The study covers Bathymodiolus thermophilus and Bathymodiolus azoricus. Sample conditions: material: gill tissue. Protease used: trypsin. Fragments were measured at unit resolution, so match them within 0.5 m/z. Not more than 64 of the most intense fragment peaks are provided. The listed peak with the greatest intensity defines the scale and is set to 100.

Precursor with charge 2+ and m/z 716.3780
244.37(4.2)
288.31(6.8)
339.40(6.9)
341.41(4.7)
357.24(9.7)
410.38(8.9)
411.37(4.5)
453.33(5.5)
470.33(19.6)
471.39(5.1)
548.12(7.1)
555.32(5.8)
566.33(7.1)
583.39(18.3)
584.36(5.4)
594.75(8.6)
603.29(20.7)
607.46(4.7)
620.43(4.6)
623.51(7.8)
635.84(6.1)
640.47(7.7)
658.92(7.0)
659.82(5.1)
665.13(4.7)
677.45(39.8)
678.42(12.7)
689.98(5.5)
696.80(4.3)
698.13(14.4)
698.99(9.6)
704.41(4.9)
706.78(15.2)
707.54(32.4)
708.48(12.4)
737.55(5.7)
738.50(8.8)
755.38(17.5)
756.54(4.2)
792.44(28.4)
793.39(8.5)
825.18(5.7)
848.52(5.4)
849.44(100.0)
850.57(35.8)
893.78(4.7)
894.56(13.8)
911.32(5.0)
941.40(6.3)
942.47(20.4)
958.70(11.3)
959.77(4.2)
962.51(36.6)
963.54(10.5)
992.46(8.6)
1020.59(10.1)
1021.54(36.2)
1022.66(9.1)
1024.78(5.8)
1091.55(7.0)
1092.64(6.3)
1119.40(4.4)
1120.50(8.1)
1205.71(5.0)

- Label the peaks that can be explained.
  849.44 (y7), 677.45 (y5), 962.51 (y8), 850.57 (y7 M+1), 707.54 (p-H2O²⁺), 792.44 (y6), 603.29 (y10²⁺), 470.33 (b4), 583.39 (b5), 755.38 (b7), 678.42 (y5 M+1), 963.54 (y8 M+1), 738.50 (b7-NH3), 793.39 (y6 M+1), 623.51 (b6-NH3), 640.47 (b6), 566.33 (b5-NH3), 1091.55 (y9), 288.31 (y2), 555.32 (a5), 737.55 (b7-H2O), 453.33 (b4-NH3), 584.36 (b5 M+1), 471.39 (b4 M+1), 1205.71 (y10), 341.41 (b3), 756.54 (b7 M+1)

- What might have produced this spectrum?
  LLNELGDPYELR
Confidence: 99%